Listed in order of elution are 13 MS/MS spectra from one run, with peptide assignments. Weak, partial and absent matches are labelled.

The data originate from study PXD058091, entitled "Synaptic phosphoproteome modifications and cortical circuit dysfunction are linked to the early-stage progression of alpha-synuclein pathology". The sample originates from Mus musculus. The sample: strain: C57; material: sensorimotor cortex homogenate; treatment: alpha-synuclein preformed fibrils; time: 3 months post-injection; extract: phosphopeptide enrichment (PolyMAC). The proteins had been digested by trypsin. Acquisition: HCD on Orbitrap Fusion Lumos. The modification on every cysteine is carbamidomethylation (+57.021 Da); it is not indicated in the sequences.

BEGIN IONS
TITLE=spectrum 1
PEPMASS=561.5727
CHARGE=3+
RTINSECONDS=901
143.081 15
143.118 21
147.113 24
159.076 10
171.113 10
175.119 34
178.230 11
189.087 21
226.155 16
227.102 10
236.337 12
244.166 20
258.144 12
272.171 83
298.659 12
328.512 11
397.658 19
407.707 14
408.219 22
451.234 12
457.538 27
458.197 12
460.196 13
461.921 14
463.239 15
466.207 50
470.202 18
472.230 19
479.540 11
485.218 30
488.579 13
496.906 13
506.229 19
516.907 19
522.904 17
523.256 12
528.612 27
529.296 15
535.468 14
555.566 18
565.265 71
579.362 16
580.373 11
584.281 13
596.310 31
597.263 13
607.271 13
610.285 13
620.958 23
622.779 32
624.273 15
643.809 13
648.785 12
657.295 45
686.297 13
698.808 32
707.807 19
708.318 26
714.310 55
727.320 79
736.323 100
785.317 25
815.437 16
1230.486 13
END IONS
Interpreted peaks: {"y1 +R": 175.119, "y2 +P": 272.171, "y6 2+": 407.707, "y7 2+ +E": 472.230, "y9 2+ +GE": 565.265, "y10 2+ +D": 622.779, "y13 2+ +GTS[Phospho]": 785.317, "b2 +LG": 171.113, "y12-H3PO4 2+": 707.807, "y13-H3PO4 2+": 736.323, "a2": 143.118, "a3": 244.166, "prec-H2O 3+": 555.566}
Best hit: LGTS[Phospho]DGEEERQEPR
Estimated confidence: 0.95
Also possible: LGT[Phospho]SDGEEERQEPR, probability 0.05
Elemental formula: C63H104N21O31P
Bond coverage: 8 of 13
Protein: tRNA methyltransferase 10 homolog A (Trmt10a, Q8C1Z8)

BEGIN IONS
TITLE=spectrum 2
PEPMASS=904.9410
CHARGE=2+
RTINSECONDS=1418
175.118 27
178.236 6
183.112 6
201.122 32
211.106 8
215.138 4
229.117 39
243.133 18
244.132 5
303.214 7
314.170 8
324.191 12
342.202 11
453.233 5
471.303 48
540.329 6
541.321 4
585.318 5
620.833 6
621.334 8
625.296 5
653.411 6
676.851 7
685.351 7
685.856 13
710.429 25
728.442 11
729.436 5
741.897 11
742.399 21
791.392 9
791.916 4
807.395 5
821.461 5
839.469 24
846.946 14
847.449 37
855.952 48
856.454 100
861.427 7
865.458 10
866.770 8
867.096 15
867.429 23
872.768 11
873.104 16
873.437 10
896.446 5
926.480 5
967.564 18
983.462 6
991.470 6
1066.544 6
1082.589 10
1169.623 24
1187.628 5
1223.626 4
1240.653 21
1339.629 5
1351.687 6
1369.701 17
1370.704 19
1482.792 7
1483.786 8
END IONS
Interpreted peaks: {"y1 +R": 175.118, "y2 +K": 303.214, "y4 +PA": 471.303, "b2 +EV": 229.117, "b3 +I": 342.202, "y5-H3PO4": 540.329, "y6-H3PO4": 653.411, "y7-H3PO4": 710.429, "y8-H3PO4": 839.469, "y9-H3PO4": 967.564, "y10-H3PO4": 1082.589, "y11-H3PO4": 1169.623, "y11-H3PO4 2+": 585.318, "y11-H2O 2+": 625.296, "y12-H3PO4": 1240.653, "y12-H3PO4 2+": 620.833, "y13-H3PO4": 1369.701, "y13-H3PO4 2+": 685.351, "y14-H3PO4": 1482.792, "y14-H3PO4 2+": 741.897, "b2-H2O": 211.106, "b3-H2O": 324.191, "b4-H2O": 453.233, "b9-H2O": 983.462, "a2": 201.122, "prec-H3PO4 2+": 855.952, "int(IE-CO)": 215.138, "int(IE)": 243.133, "int(IEA)": 314.170, "y12-H3PO4 2+ 13C": 621.334, "y13-H3PO4 13C": 1370.704, "y14-H3PO4 13C": 1483.786}
Best hit: EVIEASDKEGLS[Phospho]PAKR
Estimated confidence: 0.99
Elemental formula: C73H126N21O30P
Bond coverage: 5 of 15

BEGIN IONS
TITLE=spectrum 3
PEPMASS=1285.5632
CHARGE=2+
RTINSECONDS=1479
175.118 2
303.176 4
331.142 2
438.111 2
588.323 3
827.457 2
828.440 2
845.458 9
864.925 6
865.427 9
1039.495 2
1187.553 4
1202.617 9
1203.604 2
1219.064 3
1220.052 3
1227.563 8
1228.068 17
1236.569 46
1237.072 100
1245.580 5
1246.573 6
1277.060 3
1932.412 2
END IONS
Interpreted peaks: {"y1 +R": 175.118, "y2 +Q": 303.176, "y4 +RE": 588.323, "y6 +KE": 845.458, "y9 +LED": 1202.617, "y14 2+": 864.925, "y20 2+": 1220.052, "b3 +MQA": 331.142, "y6-H2O": 827.457, "y6-NH3": 828.440, "prec-H3PO4 2+": 1236.569, "prec-NH3 2+": 1277.060, "y14 2+ 13C": 865.427, "prec-H3PO4 2+ 13C": 1237.072}
Best hit: MQAESQS[Phospho]PTNVDLEDKEREQR
Estimated confidence: 0.70
Also possible: MQAES[Phospho]QSPTNVDLEDKEREQR, probability 0.15
Protein: 182 kDa tankyrase-1-binding protein (Tnks1bp1, P58871)

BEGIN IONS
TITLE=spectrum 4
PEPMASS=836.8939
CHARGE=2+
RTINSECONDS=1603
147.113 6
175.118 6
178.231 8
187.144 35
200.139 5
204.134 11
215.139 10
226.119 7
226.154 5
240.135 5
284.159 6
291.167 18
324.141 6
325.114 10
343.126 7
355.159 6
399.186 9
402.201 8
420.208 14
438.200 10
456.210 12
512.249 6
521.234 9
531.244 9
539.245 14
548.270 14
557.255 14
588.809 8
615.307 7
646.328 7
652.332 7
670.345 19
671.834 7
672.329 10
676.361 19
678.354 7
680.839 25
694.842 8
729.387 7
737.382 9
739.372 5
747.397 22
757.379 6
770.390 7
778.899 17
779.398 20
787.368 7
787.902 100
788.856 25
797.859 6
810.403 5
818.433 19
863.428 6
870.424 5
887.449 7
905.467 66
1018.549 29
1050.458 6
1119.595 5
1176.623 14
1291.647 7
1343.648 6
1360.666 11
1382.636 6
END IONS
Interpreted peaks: {"y1 +K": 147.113, "y2 +G": 204.134, "y3 +S": 291.167, "y4 +E": 420.208, "y5 +Q": 548.270, "y6 +K": 676.361, "y7 +A": 747.397, "y8 +A": 818.433, "y9 +S": 905.467, "y10 +I": 1018.549, "y11 +T": 1119.595, "y12 +G": 1176.623, "y12 2+": 588.809, "y13 +D": 1291.647, "y13 2+": 646.328, "b2 +TI": 215.139, "b13": 1382.636, "y4-H2O": 402.201, "y5-NH3": 531.244, "y7-H2O": 729.387, "y9-H2O": 887.449, "y14-H3PO4": 1360.666, "y14-H3PO4 2+": 680.839, "y15-H3PO4 2+": 737.382, "b3-H3PO4": 284.159, "b4-H3PO4": 399.186, "b5-H3PO4": 456.210, "b6-H3PO4": 557.255, "b7-H3PO4": 670.345, "b8-H3PO4": 757.379, "a2": 187.144, "prec-H3PO4 2+": 787.902, "int(AK)": 200.139}
Best hit: TIS[Phospho]DGTISAAKQESGK
Estimated confidence: 0.99
Elemental formula: C65H114N19O30P
Bond coverage: 14 of 15
Protein: Formin-binding protein 1-like (Fnbp1l, Q8K012)

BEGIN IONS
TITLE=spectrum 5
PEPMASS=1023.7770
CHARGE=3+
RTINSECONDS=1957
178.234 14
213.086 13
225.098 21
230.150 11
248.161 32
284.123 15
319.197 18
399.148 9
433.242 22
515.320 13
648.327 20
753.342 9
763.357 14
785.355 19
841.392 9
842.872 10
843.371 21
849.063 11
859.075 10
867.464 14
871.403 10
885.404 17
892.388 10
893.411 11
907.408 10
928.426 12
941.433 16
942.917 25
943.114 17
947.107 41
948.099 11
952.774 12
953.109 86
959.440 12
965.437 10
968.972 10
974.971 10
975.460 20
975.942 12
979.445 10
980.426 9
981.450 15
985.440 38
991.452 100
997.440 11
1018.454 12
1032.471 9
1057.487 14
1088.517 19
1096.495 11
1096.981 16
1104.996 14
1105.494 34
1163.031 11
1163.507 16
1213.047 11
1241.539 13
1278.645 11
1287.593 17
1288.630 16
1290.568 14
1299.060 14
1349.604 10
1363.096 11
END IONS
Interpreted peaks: {"y2 +TK": 248.161, "y4 +GQ": 433.242, "y6 +SQ": 648.327, "y7 +D": 763.357, "y8 +E": 892.388, "y9 +V": 991.452, "y10 +P": 1088.517, "y13 +AGA": 1287.593, "b2 +DP": 213.086, "b3 +A": 284.123, "b4 +D": 399.148, "y2-H2O": 230.150, "b15-H3PO4 2+": 785.355, "b16-H3PO4 2+": 842.872, "b22-H3PO4 2+": 1104.996, "b22-H3PO4 2+ 13C": 1105.494}
Best hit: DPADAS[Phospho]GTRWASSREDAGAPVEDSQGQTK
Estimated confidence: 0.50
Also possible: DPADASGTRWAS[Phospho]SREDAGAPVEDSQGQTK, probability 0.15; DPADASGTRWASS[Phospho]REDAGAPVEDSQGQTK, probability 0.15; DPADASGT[Phospho]RWASSREDAGAPVEDSQGQTK, probability 0.10
Protein: Secretogranin-1 (Chgb, P16014)

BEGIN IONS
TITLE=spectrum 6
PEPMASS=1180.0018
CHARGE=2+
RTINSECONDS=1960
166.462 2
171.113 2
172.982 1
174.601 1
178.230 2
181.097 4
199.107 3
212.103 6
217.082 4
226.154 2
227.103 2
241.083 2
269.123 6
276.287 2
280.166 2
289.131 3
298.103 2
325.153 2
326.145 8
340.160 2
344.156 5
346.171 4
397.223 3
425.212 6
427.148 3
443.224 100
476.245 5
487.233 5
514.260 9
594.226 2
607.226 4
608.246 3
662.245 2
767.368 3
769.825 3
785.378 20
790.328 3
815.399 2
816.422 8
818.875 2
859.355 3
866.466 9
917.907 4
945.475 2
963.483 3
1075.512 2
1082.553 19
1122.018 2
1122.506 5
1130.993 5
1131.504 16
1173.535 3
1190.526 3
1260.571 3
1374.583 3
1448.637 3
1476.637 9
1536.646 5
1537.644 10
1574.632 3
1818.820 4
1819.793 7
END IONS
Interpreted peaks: {"y5": 346.171, "y6 +P": 443.224, "y7 +A": 514.260, "y10 +PSS": 785.378, "b2 +SE": 217.082, "b6": 662.245, "b7 +K": 790.328, "b13": 1574.632, "y10-H2O": 767.368, "b8-H2O": 859.355, "b13-H3PO4": 1476.637, "b17-H3PO4": 1818.820, "int(PT-CO)": 171.113, "int(PT-H2O)": 181.097, "int(PT)": 199.107, "int(PGG)": 212.103, "int(PGGG)": 269.123, "int(CK)": 289.131, "int(PGGGG)": 326.145, "int(PTCK)": 487.233}
Best hit: SESPTCKSCKS[Phospho]ELPSSAPGGGGV
Estimated confidence: 0.50
Also possible: SESPTCKS[Phospho]CKSELPSSAPGGGGV, probability 0.35
Protein: FXYD domain-containing ion transport regulator 7 (Fxyd7, P59648)

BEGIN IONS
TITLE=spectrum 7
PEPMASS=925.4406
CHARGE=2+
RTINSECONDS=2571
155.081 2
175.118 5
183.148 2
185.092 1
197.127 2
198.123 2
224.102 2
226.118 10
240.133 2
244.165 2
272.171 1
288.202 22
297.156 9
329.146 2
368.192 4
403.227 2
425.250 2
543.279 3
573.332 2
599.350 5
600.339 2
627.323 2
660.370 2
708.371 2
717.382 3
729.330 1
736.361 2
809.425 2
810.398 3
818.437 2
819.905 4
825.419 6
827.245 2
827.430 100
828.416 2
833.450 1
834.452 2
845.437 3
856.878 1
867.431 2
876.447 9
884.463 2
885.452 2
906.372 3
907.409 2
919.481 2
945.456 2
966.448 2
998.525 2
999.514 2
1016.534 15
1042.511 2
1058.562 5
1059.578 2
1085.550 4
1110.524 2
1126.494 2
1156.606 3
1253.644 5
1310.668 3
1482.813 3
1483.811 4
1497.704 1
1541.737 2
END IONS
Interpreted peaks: {"y1 +R": 175.118, "y2 +I": 288.202, "y3 +D": 403.227, "y5 +AV": 573.332, "y6 +S": 660.370, "y7 +G": 717.382, "y8 +T": 818.437, "y9 +T": 919.481, "y10 +P": 1016.534, "y10-H2O": 998.525, "y10-NH3": 999.514, "y11-H3PO4": 1085.550, "y11-H3PO4 2+": 543.279, "y12-H3PO4": 1156.606, "y13-H3PO4": 1253.644, "y13-H3PO4 2+": 627.323, "y14-H3PO4": 1310.668, "y17-H3PO4": 1541.737, "y18-H3PO4 2+": 819.905, "b9-H3PO4": 736.361, "a2": 183.148, "prec-H3PO4 2+": 876.447, "int(GPA)": 226.118, "int(PSGS)": 329.146}
Best hit: LPSGSGPAS[Phospho]PTTGSAVDIR
Estimated confidence: 0.99
Elemental formula: C74H125N22O31P
Bond coverage: 9 of 18
Protein: AHNAK nucleoprotein (Ahnak, E9Q616)

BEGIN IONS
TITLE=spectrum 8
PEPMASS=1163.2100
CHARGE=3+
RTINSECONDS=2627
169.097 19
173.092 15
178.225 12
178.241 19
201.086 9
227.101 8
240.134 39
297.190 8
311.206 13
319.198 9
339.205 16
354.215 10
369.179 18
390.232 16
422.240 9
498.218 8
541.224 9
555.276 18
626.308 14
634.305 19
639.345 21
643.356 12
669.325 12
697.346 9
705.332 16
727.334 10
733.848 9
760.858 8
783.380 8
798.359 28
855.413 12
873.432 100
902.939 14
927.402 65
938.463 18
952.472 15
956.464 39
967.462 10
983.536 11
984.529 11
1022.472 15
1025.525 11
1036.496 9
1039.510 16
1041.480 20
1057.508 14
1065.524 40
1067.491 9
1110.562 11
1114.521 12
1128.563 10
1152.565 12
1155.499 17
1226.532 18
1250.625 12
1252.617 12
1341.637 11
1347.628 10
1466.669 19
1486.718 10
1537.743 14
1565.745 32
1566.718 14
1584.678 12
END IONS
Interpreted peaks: {"y3 +ATK": 319.198, "y4 +A": 390.232, "y6 +ED": 634.305, "y7 +A": 705.332, "y9 +PA": 873.432, "y11 +TT[Phospho]": 1155.499, "y12 +A": 1226.532, "y16": 1584.678, "b2 +AE": 201.086, "b6": 541.224, "b7 +K": 669.325, "b8 +E": 798.359, "b9 +E": 927.402, "b11 +PK": 1152.565, "b14 +QAD": 1466.669, "b14 2+": 733.848, "b15 +V": 1565.745, "b15 2+": 783.380, "b18 2+ +PAA": 902.939, "b19 2+ +V": 952.472, "y9-H2O": 855.413, "y10-H3PO4": 956.464, "y11-H3PO4": 1057.508, "y12-H3PO4": 1128.563, "y16-H3PO4": 1486.718, "y32-H3PO4 2+": 1537.743, "b27-H2O 2+": 1347.628, "a2": 173.092, "int(PA)": 169.097, "int(EP)": 227.101, "int(PAA)": 240.134, "int(PAK)": 297.190, "int(VPAA)": 339.205, "int(PKQ)": 354.215, "int(PAAE)": 369.179, "int(PAKEE)": 555.276, "int(PKQADV)": 639.345}
Best hit: AEDGPAKEEPKQADVPAAVTDAAATT[Phospho]PAAEDAATK
Estimated confidence: 0.95
Elemental formula: C143H232N39O60P
Bond coverage: 17 of 34
Protein: Neuromodulin (Gap43, P06837)

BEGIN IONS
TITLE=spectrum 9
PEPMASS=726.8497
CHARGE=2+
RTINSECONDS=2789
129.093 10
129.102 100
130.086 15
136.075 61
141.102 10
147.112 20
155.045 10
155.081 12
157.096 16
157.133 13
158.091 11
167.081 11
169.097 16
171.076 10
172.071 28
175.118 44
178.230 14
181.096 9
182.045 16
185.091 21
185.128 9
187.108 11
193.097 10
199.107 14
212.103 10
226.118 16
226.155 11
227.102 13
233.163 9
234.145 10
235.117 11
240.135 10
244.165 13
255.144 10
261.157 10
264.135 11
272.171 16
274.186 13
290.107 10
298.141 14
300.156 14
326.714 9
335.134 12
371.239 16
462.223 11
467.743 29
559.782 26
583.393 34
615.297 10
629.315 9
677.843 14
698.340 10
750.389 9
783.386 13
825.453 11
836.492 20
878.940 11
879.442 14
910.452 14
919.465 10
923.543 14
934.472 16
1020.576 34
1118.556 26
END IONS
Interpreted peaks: {"y1 +R": 175.118, "y2 +V": 274.186, "y5 +PVI": 583.393, "y6 +S[Phospho]": 750.389, "y8 +PS": 934.472, "y8 2+": 467.743, "y10 +PS": 1118.556, "y10 2+": 559.782, "y12 2+ +NY": 698.340, "b2 +GN": 172.071, "b3 +Y": 335.134, "y1-NH3": 158.091, "y8-H3PO4": 836.492, "y10-H3PO4": 1020.576, "b2-NH3": 155.045, "Imm-Y": 136.075}
Best hit: GNYPSPSS[Phospho]PVIVR
Estimated confidence: 0.98
Elemental formula: C61H98N17O22P
Bond coverage: 8 of 12
Protein: Unconventional myosin-IXa (Myo9a, Q8C170)

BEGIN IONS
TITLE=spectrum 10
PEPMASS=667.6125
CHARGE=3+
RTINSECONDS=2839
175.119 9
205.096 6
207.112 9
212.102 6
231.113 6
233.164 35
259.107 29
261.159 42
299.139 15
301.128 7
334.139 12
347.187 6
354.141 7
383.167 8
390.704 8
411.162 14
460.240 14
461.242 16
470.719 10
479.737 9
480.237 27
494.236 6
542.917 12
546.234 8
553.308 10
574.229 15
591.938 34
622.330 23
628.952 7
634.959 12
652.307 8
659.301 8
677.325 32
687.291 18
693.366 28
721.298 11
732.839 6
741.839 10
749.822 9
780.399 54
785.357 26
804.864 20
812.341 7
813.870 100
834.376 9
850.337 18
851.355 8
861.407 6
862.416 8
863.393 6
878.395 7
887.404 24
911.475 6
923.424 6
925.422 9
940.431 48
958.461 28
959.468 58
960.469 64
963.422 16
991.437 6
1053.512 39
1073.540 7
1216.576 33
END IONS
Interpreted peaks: {"y4": 553.308, "b3 +[Acetyl]-SFG": 334.139, "b7": 850.337, "b8 +L": 963.422, "y5-H3PO4": 622.330, "y6-H3PO4": 693.366, "y6-H3PO4 2+": 347.187, "y7-H3PO4": 780.399, "y7-H3PO4 2+": 390.704, "y8-H3PO4": 940.431, "y8-H3PO4 2+": 470.719, "y9-H3PO4": 1053.512, "y10-H3PO4": 1216.576, "y11-H3PO4 2+": 677.325, "y12-H3PO4 2+": 741.839, "y13-H3PO4 2+": 785.357, "y14-H3PO4 2+": 813.870, "y15-H3PO4 2+": 887.404, "b2-H2O": 259.107, "prec-H3PO4 3+": 634.959, "int(FG)": 205.096, "int(HY)": 301.128, "int(SEH)": 354.141, "int(GSEH)": 411.162}
Best hit: [Acetyl]-SFGSEHYLCSAS[Phospho]SYRK
Estimated confidence: 0.90
Also possible: [Acetyl]-SFGSEHYLCSASS[Phospho]YRK, probability 0.05
Elemental formula: C83H122N23O31PS
Bond coverage: 4 of 15
Protein: Alpha-internexin (Ina, P46660)

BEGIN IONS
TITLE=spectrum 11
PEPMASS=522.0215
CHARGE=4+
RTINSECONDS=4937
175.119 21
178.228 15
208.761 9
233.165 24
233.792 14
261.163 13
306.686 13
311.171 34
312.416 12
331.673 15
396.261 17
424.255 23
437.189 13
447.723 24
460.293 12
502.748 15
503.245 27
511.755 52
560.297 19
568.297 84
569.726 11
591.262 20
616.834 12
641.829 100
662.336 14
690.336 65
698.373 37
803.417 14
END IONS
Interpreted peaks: {"y1 +R": 175.119, "y7 2+": 447.723, "y8 2+ +Q": 511.755, "y9 2+ +L": 568.297, "y10 2+ +F": 641.829, "b3 +LRS[Phospho]": 437.189, "b5 +PG": 591.262, "b6 +V": 690.336, "b7 +L": 803.417, "b12 2+": 698.373, "y8-H2O 2+": 502.748, "y8-NH3 2+": 503.245, "a6": 662.336}
Best hit: LRS[Phospho]PGVLFLQFGEETRR
Estimated confidence: 0.99
Elemental formula: C90H146N27O28P
Bond coverage: 9 of 16
Protein: SRC kinase signaling inhibitor 1 (Srcin1, Q9QWI6)

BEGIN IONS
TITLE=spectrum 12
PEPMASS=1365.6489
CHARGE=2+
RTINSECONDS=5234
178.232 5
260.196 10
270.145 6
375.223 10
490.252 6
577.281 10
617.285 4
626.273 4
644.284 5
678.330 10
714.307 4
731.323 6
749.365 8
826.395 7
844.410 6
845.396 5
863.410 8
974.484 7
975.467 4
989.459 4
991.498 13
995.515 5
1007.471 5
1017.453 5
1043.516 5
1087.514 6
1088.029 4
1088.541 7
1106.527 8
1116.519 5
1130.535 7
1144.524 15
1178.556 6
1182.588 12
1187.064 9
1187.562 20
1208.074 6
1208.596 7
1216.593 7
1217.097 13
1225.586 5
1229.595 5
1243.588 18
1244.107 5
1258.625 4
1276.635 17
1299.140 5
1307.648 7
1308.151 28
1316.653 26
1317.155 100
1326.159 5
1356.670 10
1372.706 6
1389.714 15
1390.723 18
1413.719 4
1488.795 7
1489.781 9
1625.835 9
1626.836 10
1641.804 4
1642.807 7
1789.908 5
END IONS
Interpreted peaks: {"y2 +IK": 260.196, "y3 +D": 375.223, "y4 +D": 490.252, "y5 +S": 577.281, "y6 +T": 678.330, "y7 +A": 749.365, "y8 +N": 863.410, "y9 +K": 991.498, "y10 +D": 1106.527, "y12 +GL": 1276.635, "y13 +L": 1389.714, "y14 +V": 1488.795, "y15 +H": 1625.835, "y8-H2O": 845.396, "y9-NH3": 974.484, "y12-H2O": 1258.625, "y13-NH3": 1372.706, "y23-H3PO4 2+": 1216.593, "b3-H3PO4": 270.145, "b7-H3PO4": 644.284, "b8-H3PO4": 731.323, "b9-H3PO4": 844.410, "b10-H3PO4": 1007.471, "b11-H3PO4": 1144.524, "b12-H3PO4": 1243.588, "b13-H3PO4": 1356.670, "b14-H3PO4": 1413.719, "b16-H3PO4": 1641.804, "b23-H3PO4 2+": 1187.064, "prec-H3PO4 2+": 1316.653, "b23-H3PO4 2+ 13C": 1187.562, "y23-H3PO4 2+ 13C": 1217.097, "y13 13C": 1390.723, "y15 13C": 1626.836, "b16-H3PO4 13C": 1642.807}
Best hit: SLS[Phospho]TSGESLYHVLGLDKNATSDDIK
Estimated confidence: 0.40
Also possible: SLSTSGES[Phospho]LYHVLGLDKNATSDDIK, probability 0.25; SLSTS[Phospho]GESLYHVLGLDKNATSDDIK, probability 0.15; SLST[Phospho]SGESLYHVLGLDKNATSDDIK, probability 0.10
Protein: DnaJ homolog subfamily C member 5 (Dnajc5, P60904)

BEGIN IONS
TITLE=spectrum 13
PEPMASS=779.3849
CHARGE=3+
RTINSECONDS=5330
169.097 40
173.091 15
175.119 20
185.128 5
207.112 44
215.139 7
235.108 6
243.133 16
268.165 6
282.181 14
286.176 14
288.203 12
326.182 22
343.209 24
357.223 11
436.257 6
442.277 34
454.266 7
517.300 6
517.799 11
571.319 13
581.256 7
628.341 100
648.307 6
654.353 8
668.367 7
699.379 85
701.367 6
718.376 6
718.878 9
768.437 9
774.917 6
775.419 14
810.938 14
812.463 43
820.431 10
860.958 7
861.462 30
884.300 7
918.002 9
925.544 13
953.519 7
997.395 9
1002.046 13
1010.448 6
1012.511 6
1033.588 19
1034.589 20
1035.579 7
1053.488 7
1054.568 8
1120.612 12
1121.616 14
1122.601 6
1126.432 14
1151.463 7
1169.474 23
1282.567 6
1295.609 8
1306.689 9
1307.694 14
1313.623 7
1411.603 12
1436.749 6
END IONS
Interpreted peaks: {"y1 +R": 175.119, "y3 +PA": 343.209, "y4 +V": 442.277, "y7 +AGE": 699.379, "y8 +L": 812.463, "y9 +L": 925.544, "b2 +TA": 173.091, "b3 +L": 286.176, "b12": 1169.474, "b13 +L": 1282.567, "b14 +E": 1411.603, "y3-NH3": 326.182, "y9-H2O 2+": 454.266, "y13-H2O 2+": 668.367, "b3-H2O": 268.165, "b12-H2O": 1151.463, "b14-H3PO4": 1313.623, "int(PA)": 169.097, "int(AL)": 185.128, "int(EL-CO)": 215.139, "int(EL)": 243.133, "int(ALP)": 282.181}
Best hit: TALPTSGSS[Phospho]TGELELLAGEVPAR
Estimated confidence: 0.25
Also possible: TALPTSGS[Phospho]STGELELLAGEVPAR, probability 0.25; TALPTS[Phospho]GSSTGELELLAGEVPAR, probability 0.25; TALPTSGSST[Phospho]GELELLAGEVPAR, probability 0.15
Protein: Epsin-1 (Epn1, Q80VP1)